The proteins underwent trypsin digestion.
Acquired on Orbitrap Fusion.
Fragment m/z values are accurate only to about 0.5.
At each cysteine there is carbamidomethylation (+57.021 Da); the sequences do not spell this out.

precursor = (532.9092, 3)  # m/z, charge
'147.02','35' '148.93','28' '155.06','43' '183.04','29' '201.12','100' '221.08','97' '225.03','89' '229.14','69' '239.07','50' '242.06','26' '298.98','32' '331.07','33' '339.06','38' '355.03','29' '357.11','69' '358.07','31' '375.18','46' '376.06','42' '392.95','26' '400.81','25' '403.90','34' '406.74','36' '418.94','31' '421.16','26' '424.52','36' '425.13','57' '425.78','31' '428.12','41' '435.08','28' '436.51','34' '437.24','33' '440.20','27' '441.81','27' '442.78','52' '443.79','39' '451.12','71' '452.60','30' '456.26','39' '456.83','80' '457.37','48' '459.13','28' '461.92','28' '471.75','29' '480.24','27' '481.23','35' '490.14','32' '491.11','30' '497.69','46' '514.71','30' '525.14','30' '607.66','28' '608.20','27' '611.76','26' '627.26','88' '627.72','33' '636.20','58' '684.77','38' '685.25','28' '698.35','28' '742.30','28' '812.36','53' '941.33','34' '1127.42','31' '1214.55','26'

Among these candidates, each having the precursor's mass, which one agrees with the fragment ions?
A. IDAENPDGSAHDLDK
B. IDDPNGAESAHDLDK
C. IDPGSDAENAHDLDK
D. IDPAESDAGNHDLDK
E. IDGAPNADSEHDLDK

Option: C; peptide: IDPGSDAENAHDLDK. Matched b and y ions per candidate: 11 for A, 12 for B, 16 for C, 10 for D and 9 for E.

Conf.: very high, 99%
What each peak is:
* 201.12 = a2
* 627.26 = y5
* 229.14 = b2
* 636.20 = y12++
* 812.36 = y7
* 375.18 = y3
* 684.77 = y13++
* 406.74 = y7++
* 147.02 = y1
* 941.33 = y8
* 490.14 = y4
* 1127.42 = y10
* 698.35 = y6
* 607.66 = y11++
* 742.30 = y14++
* 611.76 = b12++
* 392.95 = b8++
* 1214.55 = y11